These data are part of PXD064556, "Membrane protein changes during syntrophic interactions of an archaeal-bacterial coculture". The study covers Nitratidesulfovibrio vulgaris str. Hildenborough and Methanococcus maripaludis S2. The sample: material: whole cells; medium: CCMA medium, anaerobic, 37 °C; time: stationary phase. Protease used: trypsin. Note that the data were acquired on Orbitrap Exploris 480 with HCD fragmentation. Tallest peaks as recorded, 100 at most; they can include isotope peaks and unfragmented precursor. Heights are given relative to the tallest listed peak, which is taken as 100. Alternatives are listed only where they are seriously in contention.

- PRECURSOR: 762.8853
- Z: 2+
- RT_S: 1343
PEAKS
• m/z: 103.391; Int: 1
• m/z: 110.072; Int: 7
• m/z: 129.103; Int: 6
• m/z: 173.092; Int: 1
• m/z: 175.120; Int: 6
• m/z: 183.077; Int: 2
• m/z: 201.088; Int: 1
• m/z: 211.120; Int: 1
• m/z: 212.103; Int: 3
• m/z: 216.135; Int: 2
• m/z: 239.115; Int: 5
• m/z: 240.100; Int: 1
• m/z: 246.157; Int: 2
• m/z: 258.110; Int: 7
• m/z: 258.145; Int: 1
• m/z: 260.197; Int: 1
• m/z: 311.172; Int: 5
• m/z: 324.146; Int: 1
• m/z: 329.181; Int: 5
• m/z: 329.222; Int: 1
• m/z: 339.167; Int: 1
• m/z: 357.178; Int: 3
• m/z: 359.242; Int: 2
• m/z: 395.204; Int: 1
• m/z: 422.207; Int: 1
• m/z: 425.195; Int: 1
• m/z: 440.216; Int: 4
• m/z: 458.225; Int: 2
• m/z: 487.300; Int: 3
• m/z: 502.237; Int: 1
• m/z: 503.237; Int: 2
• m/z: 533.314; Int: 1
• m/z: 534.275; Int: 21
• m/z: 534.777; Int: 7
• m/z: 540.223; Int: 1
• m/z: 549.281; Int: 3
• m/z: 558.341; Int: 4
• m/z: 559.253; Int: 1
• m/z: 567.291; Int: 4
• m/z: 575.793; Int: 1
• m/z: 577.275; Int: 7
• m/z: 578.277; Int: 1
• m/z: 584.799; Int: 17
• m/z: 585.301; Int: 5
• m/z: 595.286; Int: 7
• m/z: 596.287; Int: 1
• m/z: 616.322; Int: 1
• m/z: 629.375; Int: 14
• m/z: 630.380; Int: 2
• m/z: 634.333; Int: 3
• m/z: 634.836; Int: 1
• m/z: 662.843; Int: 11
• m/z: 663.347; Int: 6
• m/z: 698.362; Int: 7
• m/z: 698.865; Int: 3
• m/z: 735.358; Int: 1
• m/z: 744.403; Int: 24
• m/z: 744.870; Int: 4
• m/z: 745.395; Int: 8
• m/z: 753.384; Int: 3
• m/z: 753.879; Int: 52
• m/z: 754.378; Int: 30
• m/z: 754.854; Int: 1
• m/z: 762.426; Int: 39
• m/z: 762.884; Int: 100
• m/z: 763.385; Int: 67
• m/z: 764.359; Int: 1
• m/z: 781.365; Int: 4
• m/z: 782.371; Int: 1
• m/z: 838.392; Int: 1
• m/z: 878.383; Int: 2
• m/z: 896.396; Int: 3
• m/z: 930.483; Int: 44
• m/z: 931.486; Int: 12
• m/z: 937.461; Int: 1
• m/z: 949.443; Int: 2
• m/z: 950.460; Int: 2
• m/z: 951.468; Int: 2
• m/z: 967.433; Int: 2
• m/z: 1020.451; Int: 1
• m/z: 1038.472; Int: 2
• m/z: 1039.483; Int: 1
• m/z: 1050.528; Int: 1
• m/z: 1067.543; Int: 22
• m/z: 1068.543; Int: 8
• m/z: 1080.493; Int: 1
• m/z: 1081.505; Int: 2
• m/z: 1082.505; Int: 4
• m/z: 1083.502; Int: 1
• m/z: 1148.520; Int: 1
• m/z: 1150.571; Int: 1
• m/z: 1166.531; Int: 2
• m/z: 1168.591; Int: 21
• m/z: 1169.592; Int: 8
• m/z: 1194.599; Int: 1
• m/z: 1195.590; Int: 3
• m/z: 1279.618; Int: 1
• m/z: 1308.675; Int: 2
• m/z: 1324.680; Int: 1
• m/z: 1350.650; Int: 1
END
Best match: EAGVTHWDAAQLAR [99%]
Modified residues: none | Formula: C66H101N21O21 | Precursor mass error: +5.2 ppm | Explained intensity: 84% | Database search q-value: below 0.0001 | From protein: Agmatinase, putative (DVU_0421, Q72EZ7) | Residues: 181-194 | Taxon: Nitratidesulfovibrio vulgaris | Stretches of unproven order: none
Marked peaks:
ion	m/z
y1	175.120
y2	246.157
y3	359.242
y4	487.300
y5	558.341
y6	629.375
y7	744.403
y8	930.483
y9	1067.543
y9++	534.275
y10	1168.591
y10++	584.799
y11++	634.333
y12	1324.680
y12++	662.843
y13++	698.362
b2	201.088
b3	258.110
b4	357.178
b5	458.225
b6	595.286
b7	781.365
b8	896.396
b9	967.433
b10	1038.472
b11	1166.531
b12	1279.618
b13	1350.650
y10-H2O	1150.571
y10-H2O++	575.793
b2-H2O	183.077
b3-H2O	240.100
b4-H2O	339.167
b5-H2O	440.216
b6-H2O	577.275
b8-H2O	878.383
b10-H2O	1020.451
b11-H2O	1148.520
a2	173.092
a4	329.181
a6	567.291
prec-H2O++	753.879
prec++	762.884
TH-CO internal	211.120
TH internal	239.115
GVT internal	258.145
HW internal	324.146
GVTH internal	395.204
THW internal	425.195
THWD internal	540.223
H immonium	110.072
y9++ isotope	534.777
b6-H2O isotope	578.277
y10++ isotope	585.301
b6 isotope	596.287
y6 isotope	630.380
y11++ isotope	634.836
y12++ isotope	663.347
y13++ isotope	698.865
prec-H2O++ isotope	754.378
prec++ isotope	763.385
b7 isotope	782.371
y8 isotope	931.486
b10 isotope	1039.483
y9 isotope	1068.543
y10 isotope	1169.592